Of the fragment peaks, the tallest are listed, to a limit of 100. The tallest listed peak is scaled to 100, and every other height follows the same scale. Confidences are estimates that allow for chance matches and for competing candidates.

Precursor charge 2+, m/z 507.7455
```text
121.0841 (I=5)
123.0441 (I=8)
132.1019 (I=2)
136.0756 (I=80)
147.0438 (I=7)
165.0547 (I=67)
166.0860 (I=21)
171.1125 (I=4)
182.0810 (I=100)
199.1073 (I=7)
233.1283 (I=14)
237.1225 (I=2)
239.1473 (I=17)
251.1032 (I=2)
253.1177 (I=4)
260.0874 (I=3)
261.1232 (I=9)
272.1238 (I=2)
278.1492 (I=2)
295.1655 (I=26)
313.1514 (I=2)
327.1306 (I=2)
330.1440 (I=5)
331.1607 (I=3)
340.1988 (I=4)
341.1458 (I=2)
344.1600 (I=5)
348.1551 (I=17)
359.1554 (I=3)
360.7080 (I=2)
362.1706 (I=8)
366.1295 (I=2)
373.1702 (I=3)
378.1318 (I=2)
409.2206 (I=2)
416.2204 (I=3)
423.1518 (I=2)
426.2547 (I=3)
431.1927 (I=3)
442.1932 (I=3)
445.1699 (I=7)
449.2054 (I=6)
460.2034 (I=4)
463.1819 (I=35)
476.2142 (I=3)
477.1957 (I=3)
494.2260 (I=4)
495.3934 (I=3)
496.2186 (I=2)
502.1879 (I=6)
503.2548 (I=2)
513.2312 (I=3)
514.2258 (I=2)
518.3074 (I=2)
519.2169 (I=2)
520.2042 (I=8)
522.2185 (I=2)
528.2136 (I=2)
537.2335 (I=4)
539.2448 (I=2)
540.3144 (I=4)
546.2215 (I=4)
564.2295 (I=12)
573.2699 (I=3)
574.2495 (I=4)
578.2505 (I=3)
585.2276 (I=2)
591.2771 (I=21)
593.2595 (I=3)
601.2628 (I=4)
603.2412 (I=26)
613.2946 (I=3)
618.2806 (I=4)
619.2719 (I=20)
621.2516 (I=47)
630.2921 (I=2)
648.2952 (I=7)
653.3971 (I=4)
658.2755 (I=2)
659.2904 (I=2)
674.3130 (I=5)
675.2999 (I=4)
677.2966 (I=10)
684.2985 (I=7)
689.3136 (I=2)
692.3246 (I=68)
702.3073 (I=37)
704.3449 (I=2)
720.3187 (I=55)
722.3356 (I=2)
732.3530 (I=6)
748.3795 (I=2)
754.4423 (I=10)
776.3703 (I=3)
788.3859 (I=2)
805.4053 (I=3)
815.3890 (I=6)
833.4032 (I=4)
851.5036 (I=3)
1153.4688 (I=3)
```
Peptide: TPYSDGVLY
Confidence in the match: secure, 99%
Next best: none found
Theoretical neutral mass: 1013.4706 Da
Backbone bonds with an ion: 7 of 8
Protein match: Epsilon-sarcoglycan (SGCE, O43556)
Protein's organism: Homo sapiens
Measured neutral mass: 1013.476 Da
Fragment annotation: 182.0810 -> y1 | 295.1655 -> y2 | 199.1073 -> b2 | 362.1706 -> b3 | 449.2054 -> b4 | 564.2295 -> b5 | 621.2516 -> b6 | 720.3187 -> b7 | 833.4032 -> b8 | 344.1600 -> b3-H2O | 431.1927 -> b4-H2O | 546.2215 -> b5-H2O | 603.2412 -> b6-H2O | 702.3073 -> b7-H2O | 815.3890 -> b8-H2O | 171.1125 -> a2 | 593.2595 -> a6 | 692.3246 -> a7 | 805.4053 -> a8 | 233.1283 -> int. PY-CO | 251.1032 -> int. YS | 260.0874 -> int. SDG | 261.1232 -> int. PY | 272.1238 -> int. DGV | 330.1440 -> int. PYS-H2O | 348.1551 -> int. PYS | 359.1554 -> int. SDGV | 366.1295 -> int. YSD | 423.1518 -> int. YSDG | 463.1819 -> int. PYSD | 520.2042 -> int. PYSDG | 619.2719 -> int. PYSDGV | 136.0756 -> imm. Y

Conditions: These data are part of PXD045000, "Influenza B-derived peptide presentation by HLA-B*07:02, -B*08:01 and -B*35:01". organism=Homo sapiens. Sample details: strain: C1R.B*35:01; material: B-lymphoblastoid cells; genotype: transfected with HLA-B*35:01; treatment: uninfected; extract: HLA class I peptides immunopurified with W6/32 antibody; fraction: pool 7. The experiment did not involve protease digestion of the sample. Spectra were acquired on Q Exactive.